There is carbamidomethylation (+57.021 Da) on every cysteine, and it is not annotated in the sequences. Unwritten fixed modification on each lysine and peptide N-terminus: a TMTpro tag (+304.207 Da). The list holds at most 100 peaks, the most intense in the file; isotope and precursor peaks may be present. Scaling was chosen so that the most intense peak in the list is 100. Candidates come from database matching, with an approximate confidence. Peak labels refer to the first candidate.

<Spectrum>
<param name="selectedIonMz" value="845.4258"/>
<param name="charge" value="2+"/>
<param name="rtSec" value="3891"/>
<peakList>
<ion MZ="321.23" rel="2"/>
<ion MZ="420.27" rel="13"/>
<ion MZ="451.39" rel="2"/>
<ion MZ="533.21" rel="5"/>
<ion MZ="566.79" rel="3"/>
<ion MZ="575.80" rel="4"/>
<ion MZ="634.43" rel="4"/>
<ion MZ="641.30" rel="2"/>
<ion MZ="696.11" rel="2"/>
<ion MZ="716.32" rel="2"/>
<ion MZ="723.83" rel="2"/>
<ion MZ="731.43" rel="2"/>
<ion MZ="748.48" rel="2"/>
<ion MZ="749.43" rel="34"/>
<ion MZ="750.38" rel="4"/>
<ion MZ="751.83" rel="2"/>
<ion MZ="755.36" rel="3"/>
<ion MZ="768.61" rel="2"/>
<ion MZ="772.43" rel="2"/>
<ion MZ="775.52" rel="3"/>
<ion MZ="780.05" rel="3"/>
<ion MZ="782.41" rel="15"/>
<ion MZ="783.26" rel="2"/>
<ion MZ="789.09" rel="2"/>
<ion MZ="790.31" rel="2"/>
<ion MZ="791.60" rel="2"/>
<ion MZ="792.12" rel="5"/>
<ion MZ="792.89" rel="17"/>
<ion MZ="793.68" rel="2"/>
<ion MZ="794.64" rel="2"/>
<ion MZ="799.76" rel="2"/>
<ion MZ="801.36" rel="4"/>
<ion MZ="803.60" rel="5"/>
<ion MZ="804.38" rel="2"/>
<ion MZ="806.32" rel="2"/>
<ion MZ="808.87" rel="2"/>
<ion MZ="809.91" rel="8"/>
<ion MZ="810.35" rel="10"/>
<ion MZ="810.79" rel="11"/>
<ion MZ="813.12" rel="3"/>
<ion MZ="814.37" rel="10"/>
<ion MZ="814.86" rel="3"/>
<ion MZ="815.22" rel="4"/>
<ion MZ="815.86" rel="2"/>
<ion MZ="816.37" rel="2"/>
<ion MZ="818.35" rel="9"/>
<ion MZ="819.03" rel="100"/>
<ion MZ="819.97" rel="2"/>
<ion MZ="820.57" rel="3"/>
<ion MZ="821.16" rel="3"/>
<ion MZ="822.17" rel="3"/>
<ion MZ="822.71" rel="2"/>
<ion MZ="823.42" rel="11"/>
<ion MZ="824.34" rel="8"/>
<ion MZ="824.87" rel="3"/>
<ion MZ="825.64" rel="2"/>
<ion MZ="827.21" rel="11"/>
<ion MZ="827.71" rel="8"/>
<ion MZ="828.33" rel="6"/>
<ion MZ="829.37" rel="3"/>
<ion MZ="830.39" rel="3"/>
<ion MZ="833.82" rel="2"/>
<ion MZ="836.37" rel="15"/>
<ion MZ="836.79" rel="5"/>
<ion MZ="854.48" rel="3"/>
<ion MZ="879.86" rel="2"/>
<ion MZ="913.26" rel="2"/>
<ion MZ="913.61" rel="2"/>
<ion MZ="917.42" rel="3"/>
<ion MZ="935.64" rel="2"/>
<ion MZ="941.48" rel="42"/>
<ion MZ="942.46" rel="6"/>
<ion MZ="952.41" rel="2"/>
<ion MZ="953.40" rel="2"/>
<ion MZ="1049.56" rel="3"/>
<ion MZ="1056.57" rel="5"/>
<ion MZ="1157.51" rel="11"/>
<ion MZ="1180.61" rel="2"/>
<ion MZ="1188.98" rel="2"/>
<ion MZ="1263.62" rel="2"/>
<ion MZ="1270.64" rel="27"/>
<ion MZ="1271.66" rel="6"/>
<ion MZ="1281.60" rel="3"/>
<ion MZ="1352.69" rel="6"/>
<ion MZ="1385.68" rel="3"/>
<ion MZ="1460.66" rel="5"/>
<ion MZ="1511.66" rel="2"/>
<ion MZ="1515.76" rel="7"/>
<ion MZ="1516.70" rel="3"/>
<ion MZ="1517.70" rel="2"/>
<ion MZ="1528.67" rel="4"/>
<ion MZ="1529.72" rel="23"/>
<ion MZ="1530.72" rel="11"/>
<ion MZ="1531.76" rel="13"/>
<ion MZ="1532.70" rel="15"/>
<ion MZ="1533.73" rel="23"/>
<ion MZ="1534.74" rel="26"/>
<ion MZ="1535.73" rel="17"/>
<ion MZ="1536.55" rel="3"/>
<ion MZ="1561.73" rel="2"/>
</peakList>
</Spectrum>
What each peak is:
* 641.30 = y5
* 755.36 = y6
* 854.48 = y7
* 941.48 = y8
* 1056.57 = y9
* 1157.51 = y10
* 1270.64 = y11
* 420.27 = b1
* 533.21 = b2
* 634.43 = b3
* 749.43 = b4
* 1049.56 = b7
* 1281.60 = b9
* 1352.69 = b10
* 1515.76 = b11
* 731.43 = b4-H2O
* 818.35 = b5-H2O
* 917.42 = b6-H2O
* 1263.62 = b9-H2O
* 750.38 = b4 iso1
* 942.46 = y8 iso1
* 1271.66 = y11 iso1
* 1516.70 = b11 iso1
Ranking:
  DLTDSVNTMAYR (prob. 99%)
Modified residues: only the fixed ones | Theoretical neutral mass: 1688.8364 Da | Explained intensity: 29% | Backbone bonds with an ion: 10 of 11 | Precursor neutral mass: 1688.837 Da | Order not fixed by the main ion series: T8-M9

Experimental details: Organism of origin: Streptomyces formicae. The sample: material: whole-cell biomass; medium: SFM agar; time: 5 days growth. Cleaved with trypsin. Fragmentation was carried out by CID, with Orbitrap Eclipse as the instrument. The fragment scans are low resolution (about ±0.5 m/z).